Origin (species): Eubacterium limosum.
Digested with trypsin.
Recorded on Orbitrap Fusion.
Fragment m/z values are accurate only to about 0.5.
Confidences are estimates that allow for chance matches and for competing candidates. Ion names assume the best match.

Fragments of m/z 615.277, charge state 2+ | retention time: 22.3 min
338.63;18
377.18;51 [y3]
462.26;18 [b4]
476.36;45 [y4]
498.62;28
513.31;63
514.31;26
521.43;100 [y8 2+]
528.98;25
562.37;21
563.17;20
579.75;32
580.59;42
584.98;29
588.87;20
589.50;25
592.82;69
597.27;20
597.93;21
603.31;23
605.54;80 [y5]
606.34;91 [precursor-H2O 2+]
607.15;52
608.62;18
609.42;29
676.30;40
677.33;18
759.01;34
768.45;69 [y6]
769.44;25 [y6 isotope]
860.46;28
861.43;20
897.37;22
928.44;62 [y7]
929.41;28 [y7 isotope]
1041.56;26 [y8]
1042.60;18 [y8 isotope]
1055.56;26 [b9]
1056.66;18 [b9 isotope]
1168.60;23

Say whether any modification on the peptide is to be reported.
Yes, this peptide carries carbamidomethylation on C4.

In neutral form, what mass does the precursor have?
Take the m/z, subtract 1.00728, multiply what remains by 2, and you get 1228.539 Da.

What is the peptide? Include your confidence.
TSLC[+57.0215]YEVSDR
Estimated confidence: almost certain
Next best: none found

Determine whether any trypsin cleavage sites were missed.
No.

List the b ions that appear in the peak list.
b4 and b9.

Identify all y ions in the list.
y3, y4, y5, y6, y7 and y8.